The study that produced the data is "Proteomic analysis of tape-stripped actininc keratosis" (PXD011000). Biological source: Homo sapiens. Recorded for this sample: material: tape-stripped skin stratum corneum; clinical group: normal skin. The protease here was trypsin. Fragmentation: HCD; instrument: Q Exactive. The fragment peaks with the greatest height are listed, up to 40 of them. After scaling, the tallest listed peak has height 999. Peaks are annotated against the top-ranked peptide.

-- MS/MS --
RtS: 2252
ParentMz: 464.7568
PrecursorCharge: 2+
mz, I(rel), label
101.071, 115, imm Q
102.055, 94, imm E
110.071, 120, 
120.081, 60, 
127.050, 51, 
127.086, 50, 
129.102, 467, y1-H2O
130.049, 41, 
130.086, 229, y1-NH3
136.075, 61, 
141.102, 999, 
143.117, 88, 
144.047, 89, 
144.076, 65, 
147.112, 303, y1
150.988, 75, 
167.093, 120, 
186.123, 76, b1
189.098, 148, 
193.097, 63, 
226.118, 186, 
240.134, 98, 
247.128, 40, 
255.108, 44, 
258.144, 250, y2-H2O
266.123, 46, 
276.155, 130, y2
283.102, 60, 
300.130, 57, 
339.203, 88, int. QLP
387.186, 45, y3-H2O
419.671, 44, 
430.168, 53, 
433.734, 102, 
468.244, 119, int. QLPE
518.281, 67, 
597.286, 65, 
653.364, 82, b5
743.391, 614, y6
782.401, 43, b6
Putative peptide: (+57.02)-KQLPEEK
Estimated probability: 70%
Other possibilities: none
Precursor neutral mass: 927.499 Da